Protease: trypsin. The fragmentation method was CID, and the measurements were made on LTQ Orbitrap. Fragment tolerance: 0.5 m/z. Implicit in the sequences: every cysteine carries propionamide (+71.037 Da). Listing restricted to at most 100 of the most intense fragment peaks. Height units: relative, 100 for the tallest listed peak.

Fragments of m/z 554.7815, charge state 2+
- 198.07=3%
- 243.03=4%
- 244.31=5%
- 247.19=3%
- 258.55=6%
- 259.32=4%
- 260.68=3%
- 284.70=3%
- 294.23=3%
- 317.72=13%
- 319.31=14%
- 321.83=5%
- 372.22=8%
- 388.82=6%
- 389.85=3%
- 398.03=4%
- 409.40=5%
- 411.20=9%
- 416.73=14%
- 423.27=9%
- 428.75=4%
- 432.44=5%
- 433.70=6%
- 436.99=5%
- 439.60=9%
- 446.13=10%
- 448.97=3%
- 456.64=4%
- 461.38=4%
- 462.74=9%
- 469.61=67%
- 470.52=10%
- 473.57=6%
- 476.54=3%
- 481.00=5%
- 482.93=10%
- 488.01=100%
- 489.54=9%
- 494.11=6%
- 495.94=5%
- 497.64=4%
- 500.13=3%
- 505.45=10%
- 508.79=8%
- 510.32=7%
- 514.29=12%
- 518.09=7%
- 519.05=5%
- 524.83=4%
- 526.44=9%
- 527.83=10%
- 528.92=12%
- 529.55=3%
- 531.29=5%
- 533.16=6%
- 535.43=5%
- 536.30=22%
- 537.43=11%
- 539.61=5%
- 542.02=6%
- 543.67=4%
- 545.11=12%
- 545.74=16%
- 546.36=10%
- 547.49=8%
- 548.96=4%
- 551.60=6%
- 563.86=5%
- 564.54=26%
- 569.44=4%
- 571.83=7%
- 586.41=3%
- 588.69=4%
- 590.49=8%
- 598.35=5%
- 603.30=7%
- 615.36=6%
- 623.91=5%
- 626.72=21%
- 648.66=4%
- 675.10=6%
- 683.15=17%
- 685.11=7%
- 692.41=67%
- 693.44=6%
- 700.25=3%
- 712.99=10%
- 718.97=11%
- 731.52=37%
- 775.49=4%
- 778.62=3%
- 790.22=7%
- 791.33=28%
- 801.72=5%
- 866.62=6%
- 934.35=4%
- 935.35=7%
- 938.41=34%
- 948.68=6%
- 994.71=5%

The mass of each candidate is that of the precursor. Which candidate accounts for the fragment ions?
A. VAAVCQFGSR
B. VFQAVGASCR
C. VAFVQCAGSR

C; VAFVQCAGSR.

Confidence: 99%
Marked peaks:
319.31	y3 +GSR
692.41	y6 +QCA
791.33	y7 +V
938.41	y8 +F
469.61	y8 2+
505.45	y9 2+ +A
545.11	b5
790.22	b7 +CA
934.35	b9 +GS
372.22	y4-H2O
545.74	parent-H2O 2+
693.44	y6 iso1